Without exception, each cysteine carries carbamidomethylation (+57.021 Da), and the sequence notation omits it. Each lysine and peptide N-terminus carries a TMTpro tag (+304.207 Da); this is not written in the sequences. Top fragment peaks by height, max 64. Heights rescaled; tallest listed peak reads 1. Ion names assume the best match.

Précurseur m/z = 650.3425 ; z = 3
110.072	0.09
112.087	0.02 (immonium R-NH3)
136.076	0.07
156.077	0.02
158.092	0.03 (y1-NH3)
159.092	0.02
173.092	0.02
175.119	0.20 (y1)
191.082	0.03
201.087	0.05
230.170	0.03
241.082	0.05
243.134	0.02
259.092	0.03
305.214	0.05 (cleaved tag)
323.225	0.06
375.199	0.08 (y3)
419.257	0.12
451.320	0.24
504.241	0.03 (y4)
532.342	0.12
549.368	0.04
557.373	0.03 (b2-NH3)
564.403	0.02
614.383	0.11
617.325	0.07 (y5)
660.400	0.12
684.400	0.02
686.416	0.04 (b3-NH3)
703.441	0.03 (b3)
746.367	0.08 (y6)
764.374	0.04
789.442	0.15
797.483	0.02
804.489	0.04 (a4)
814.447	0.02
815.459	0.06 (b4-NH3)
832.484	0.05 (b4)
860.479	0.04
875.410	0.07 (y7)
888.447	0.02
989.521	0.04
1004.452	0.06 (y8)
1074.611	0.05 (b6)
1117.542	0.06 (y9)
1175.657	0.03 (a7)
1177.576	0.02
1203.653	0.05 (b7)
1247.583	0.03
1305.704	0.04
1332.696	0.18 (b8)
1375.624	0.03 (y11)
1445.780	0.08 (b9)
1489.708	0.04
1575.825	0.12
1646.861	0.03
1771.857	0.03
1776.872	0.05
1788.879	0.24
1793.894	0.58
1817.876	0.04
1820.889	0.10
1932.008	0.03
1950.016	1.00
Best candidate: RIEELEEELEAER (0.50); alternatively RIEELEEEIEAER (0.50)
Observed mass: 1948.006 Da

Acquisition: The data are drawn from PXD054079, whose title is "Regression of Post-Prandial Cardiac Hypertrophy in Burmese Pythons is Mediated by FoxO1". Sampled organism(s): Python bivittatus. Recorded for this sample: material: heart ventricle tissue; mixed: pooled feeding timepoints (TMT multiplex). The digestion used trypsin. MS/MS acquired on Q Exactive HF-X. The software merged each recognised isotope cluster into one peak at charge 1.